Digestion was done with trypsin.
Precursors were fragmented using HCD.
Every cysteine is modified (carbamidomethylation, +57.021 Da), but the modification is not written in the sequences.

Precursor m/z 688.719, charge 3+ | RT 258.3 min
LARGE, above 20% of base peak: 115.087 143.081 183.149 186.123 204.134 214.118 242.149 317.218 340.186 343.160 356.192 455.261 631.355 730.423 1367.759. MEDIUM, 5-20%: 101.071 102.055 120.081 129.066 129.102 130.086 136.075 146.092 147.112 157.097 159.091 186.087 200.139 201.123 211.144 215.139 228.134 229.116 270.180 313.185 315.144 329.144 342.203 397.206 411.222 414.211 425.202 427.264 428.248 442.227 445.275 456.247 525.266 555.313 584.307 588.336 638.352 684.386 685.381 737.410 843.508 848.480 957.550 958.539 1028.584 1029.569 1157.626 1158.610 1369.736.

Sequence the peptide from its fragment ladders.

Since the precursor at m/z 688.719 has charge 3+, its neutral mass is 2063.135 Da.

Reading from the C-terminal end, the y series starts at water plus a proton (19.018):
y1 147.112: +128.094 = K
y2 204.134: +57.022 = G
y3 317.218: +113.084 = L/I
y4 445.275: +128.057 = Q
y5 631.355: +186.080 = W
y6 730.423: +99.068 = V
y7 843.508: +113.085 = L/I
y8 957.550: +114.042 = N
y9 1028.584: +71.034 = A
y10 1157.626: +129.042 = E
y12 1367.759: +210.133 = perhaps L/I + P (order unknown)
Last y -> MH+ (whole peptide): 696.38 = a stretch of undetermined residues

Reading the b ions from the N-terminus, with a proton (1.007) as the start:
b(n) 143.081: +142.074 = a mass that would fit A + A
b(n) 242.149: +99.068 = V
b(n) 356.192: +114.043 = N
b(n) 455.261: +99.069 = V
b(n) 584.307: +129.046 = E

Across the two ladders, b 584.307 to the complement of y 1367.759: 113.08 = L/I

Putting the steps together: <142.074>VNVEL<210.133>EANLVWQLGK. This is not a full sequence. Any L could be I.

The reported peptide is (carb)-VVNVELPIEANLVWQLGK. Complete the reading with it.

- (carb)-V: calculated 142.074, observed 142.074
- PI: calculated 210.137, observed 210.133
The peptide's calculated mass is 2063.142 Da.

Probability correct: 99%
Annotation: [(143.081, "b1"), (115.087, "a1"), (214.118, "VN internal"), (631.355, "y5"), (730.423, "y6"), (242.149, "b2"), (356.192, "b3"), (343.160, "NVE internal"), (183.149, "LP-28 internal"), (317.218, "y3"), (204.134, "y2"), (186.123, "y2-18"), (1367.759, "y12"), (340.186, "ELP internal"), (455.261, "b4"), (684.386, "y12^2"), (211.144, "LP internal"), (147.112, "y1"), (129.102, "y1-18"), (1157.626, "y10"), (584.307, "b5"), (102.055, "immonium E"), (313.185, "VNV internal"), (445.275, "y4"), (456.247, "NVEL internal"), (843.508, "y7"), (525.266, "PIEAN internal"), (957.550, "y8"), (638.352, "PIEANL internal"), (315.144, "WQ internal"), (1028.584, "y9"), (411.222, "PIEA internal"), (442.227, "VNVE internal"), (228.134, "NL internal"), (229.116, "VE internal"), (428.248, "y4-17"), (201.123, "VE-28 internal"), (130.086, "y1-17"), (159.091, "immonium W"), (186.087, "AN internal"), (427.264, "y4-18"), (101.071, "immonium Q"), (200.139, "NL-28 internal"), (414.211, "VWQ internal"), (342.203, "VEL internal")]